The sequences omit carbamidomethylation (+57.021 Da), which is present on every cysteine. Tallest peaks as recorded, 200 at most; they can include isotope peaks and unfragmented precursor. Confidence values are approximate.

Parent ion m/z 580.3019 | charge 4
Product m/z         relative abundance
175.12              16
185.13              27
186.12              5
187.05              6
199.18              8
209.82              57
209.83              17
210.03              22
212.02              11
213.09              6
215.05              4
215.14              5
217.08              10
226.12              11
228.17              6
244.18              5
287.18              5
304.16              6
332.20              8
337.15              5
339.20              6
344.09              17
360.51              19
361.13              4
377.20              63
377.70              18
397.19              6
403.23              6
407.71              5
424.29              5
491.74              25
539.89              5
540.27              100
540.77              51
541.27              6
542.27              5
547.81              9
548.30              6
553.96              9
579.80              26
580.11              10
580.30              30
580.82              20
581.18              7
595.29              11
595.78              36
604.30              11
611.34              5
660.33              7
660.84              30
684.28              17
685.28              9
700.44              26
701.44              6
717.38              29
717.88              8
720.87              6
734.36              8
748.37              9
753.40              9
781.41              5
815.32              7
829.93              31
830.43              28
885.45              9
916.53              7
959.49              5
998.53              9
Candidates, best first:
#1 ALFAEQPQLIQPGGN[+0.9840]AYTSRR	98%
PTMs: deamidation on N15
Formula: C102H160N30O32
Theoretical neutral mass: 2317.1815 Da
Precursor error: -1.3 ppm
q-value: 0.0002
Protein match: C-phycocyanin beta subunit (cpcB, Q54714)
Protein positions: 58-78
Neutral mass: 2317.178 Da
Order taken from the database: A1-L2, E5-Q6, G13-N15, A16-R20
Interpreted peaks:
175.12 → y1
185.13 → b2
226.12 → int QP
332.20 → b3
339.20 → int PQL
360.51 → y10+++
377.20 → y6++
377.70 → y6++ 13C
403.23 → b4
491.74 → y9++
540.27 → y10++
540.77 → y10++ 13C
541.27 → y10++ 13C2
580.30 → p++++
595.29 → y11-H2O++
595.78 → y11-NH3++
604.30 → y11++
660.33 → b6
660.84 → y12++
717.38 → y13++
717.88 → y13++ 13C
753.40 → y6
781.41 → y14++
829.93 → y15++
830.43 → y15++ 13C
885.45 → b8
998.53 → b9

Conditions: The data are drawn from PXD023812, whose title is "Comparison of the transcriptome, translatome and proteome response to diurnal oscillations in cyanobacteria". Sample from Synechocystis sp. PCC 6803 substr. GT-I. Proteolytic enzyme: trypsin. Fragmentation by HCD; spectra measured on Q Exactive HF.